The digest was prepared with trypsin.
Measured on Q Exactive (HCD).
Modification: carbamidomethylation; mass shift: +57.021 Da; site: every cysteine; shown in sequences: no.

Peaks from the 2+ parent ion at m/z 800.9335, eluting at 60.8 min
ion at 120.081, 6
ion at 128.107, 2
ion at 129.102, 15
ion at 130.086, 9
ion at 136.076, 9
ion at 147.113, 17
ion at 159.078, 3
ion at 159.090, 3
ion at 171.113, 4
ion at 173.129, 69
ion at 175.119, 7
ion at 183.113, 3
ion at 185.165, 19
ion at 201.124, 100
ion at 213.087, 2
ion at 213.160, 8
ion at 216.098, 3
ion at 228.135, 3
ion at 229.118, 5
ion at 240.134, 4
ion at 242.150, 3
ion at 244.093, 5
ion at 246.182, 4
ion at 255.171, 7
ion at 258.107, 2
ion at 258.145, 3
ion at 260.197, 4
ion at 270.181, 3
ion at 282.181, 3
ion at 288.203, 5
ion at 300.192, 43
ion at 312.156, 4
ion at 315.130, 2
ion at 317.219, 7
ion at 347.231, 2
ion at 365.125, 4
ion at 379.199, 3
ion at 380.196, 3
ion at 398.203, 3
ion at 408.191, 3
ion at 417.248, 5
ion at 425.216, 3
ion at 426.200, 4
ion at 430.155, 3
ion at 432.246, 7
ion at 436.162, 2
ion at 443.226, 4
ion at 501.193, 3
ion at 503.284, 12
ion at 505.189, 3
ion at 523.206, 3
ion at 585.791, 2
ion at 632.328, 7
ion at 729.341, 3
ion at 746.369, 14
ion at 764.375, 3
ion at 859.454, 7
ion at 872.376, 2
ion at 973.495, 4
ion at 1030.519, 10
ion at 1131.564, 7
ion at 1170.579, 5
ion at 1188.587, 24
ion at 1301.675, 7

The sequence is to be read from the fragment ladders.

Precursor m/z 800.9335, charge 2+, neutral mass 1599.852 Da.

With water plus a proton (19.018) as the starting point, the y ladder from the C-terminus reads:
y1 147.113: +128.095 = K
y2 246.182: +99.069 = V
y3 317.219: +71.037 = A
y4 432.246: +115.027 = D
y5 503.284: +71.038 = A
y6 632.328: +129.044 = E
y7 746.369: +114.041 = N
y8 859.454: +113.085 = L/I
y9 973.495: +114.041 = N
y10 1030.519: +57.024 = G
y11 1131.564: +101.045 = T
y12 1188.587: +57.023 = G
y13 1301.675: +113.088 = L/I
Last y -> MH+ (whole peptide): 299.18 = a gap that this step does not resolve

b series read N-terminus first; origin at a proton (1.007):
b2 201.124: +200.117 = possibly L/I + S, or T + V
b3 300.192: +99.068 = V

So far the sequence reads <200.117>VLGTGNLNEADAVK, with masses in place of the unread parts. I and L are not distinguished.

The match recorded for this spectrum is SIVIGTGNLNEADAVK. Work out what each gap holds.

200.117: SI, 200.116 by calculation
Total: 1599.847 Da calculated, 1599.852 Da from the precursor.

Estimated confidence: firm
Explained peaks:
mz,ion
147.113,y1
246.182,y2
317.219,y3
432.246,y4
503.284,y5
632.328,y6
746.369,y7
859.454,y8
973.495,y9
1030.519,y10
1131.564,y11
1188.587,y12
1301.675,y13
201.124,b2
300.192,b3
129.102,y1-H2O
130.086,y1-NH3
729.341,y7-NH3
1170.579,y12-H2O
585.791,y12-H2O++
183.113,b2-H2O
282.181,b3-H2O
173.129,a2
159.078,int GT
171.113,int IG
185.165,int IV-CO
213.160,int IV
216.098,int GTG
228.135,int NL
244.093,int NE
258.107,int ADA
270.181,int VIG
315.130,int NEA
430.155,int NEAD